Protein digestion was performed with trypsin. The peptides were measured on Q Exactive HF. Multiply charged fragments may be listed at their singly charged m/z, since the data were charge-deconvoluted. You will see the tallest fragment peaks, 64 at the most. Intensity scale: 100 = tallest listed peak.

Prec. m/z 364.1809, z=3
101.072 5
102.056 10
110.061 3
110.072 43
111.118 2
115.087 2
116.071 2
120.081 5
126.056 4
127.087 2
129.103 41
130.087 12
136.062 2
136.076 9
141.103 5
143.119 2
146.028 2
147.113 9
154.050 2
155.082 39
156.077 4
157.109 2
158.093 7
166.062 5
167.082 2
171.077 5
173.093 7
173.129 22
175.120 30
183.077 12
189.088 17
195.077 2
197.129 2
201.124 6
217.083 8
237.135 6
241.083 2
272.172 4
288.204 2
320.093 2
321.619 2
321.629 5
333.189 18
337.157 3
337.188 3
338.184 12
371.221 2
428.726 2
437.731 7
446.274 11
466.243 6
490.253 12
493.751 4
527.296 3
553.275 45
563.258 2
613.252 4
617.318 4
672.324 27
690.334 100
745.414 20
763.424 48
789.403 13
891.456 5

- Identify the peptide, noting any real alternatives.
  EATVHSQYR (99%)

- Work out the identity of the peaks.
  175.120  y1
338.184  y2
466.243  y3
553.275  y4
690.334  y5
789.403  y6
157.109  y1-H2O
158.093  y1-NH3
672.324  y5-H2O
337.157  y5-NH3^2
183.077  b2-H2O
102.056  a1
173.093  a2
173.129  internal TV-CO
201.124  internal TV
237.135  internal VH
101.072  imm(Q)
110.072  imm(H)
136.076  imm(Y)

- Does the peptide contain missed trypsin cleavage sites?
  Missed sites: 0.

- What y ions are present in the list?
  y1, y2, y3, y4, y5 and y6.

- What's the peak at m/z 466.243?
  That peak, m/z 466.243, is y3: the last 3 residues (QYR), charge 1+.